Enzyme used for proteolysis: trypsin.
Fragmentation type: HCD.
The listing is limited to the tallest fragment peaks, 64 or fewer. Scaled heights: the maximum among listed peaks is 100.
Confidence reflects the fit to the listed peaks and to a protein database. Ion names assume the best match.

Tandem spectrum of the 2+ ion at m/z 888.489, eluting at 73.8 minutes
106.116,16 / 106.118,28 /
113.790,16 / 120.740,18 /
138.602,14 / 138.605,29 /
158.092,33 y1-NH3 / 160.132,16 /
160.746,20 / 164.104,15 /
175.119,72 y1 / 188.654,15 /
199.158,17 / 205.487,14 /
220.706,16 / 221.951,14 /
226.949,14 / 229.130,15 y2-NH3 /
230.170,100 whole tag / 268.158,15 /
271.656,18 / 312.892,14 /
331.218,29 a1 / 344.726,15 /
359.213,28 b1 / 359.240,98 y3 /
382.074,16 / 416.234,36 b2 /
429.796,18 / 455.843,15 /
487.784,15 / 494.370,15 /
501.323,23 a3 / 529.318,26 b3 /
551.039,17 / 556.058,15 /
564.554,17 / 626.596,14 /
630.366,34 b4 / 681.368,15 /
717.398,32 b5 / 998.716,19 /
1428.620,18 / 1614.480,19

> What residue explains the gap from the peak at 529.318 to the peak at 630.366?
The distance between the peaks is 101.048, which fits the residue mass of threonine (T), 101.048.

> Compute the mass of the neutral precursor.
Mass (neutral) 1774.963 Da, computed as (m/z − 1.00728) × 2.

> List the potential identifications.
(tmt)-EGLTSVSSAQLDLAR [99%]

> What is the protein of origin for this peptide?
Eukaryotic translation initiation factor 3 subunit M (eIF3m, Q7JVI3), residues 367 to 381.

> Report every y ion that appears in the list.
y1 and y3.

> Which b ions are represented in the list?
b1, b2, b3, b4 and b5.